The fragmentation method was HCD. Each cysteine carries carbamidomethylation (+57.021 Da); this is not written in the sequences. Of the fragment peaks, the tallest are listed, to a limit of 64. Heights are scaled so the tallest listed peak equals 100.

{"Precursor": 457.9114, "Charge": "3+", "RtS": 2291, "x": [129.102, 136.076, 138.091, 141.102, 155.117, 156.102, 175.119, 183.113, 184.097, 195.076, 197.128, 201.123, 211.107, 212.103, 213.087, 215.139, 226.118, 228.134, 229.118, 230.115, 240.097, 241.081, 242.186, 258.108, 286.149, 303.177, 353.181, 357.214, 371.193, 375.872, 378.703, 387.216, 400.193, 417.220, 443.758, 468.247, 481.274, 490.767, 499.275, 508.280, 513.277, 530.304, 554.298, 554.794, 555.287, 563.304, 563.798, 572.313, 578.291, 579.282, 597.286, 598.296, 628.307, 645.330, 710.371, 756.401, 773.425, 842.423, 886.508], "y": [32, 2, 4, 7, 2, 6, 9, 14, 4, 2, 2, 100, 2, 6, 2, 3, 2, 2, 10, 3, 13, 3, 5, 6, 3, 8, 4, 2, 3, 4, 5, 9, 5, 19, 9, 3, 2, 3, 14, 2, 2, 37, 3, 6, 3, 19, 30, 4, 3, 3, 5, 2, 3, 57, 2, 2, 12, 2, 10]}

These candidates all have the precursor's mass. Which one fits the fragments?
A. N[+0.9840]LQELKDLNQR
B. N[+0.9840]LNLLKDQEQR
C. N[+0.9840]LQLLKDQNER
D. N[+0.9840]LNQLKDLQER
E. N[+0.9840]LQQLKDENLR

Choice A (N[+0.9840]LQELKDLNQR). How many b and y ions does each candidate match? 13 for A, 4 for B, 4 for C, 3 for D and 4 for E.

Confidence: fairly confident, 85%
Other possibilities: NLQ[+0.9840]ELKDLNQR [doubtful, 10%]
Labelled peaks for the leading candidate:
m/z 175.119: y1
m/z 201.123: a2
m/z 211.107: b2-H2O
m/z 228.134: internal LN
m/z 229.118: b2
m/z 230.115: internal QE-CO
m/z 240.097: internal QE-H2O
m/z 242.186: internal LK
m/z 258.108: internal QE
m/z 286.149: y2-NH3
m/z 303.177: y2
m/z 353.181: internal LQE-H2O
m/z 357.214: internal LKD
m/z 371.193: internal LQE
m/z 378.703: y6-NH3²⁺
m/z 387.216: y6²⁺
m/z 400.193: y3-NH3
m/z 417.220: y3
m/z 443.758: y7²⁺
m/z 499.275: y8-H2O²⁺
m/z 508.280: y8²⁺
m/z 513.277: y4-NH3
m/z 530.304: y4
m/z 563.304: y9-H2O²⁺
m/z 563.798: y9-NH3²⁺
m/z 572.313: y9²⁺
m/z 628.307: y5-NH3
m/z 645.330: y5
m/z 710.371: b6-NH3
m/z 756.401: y6-NH3
m/z 773.425: y6
m/z 842.423: b7
m/z 886.508: y7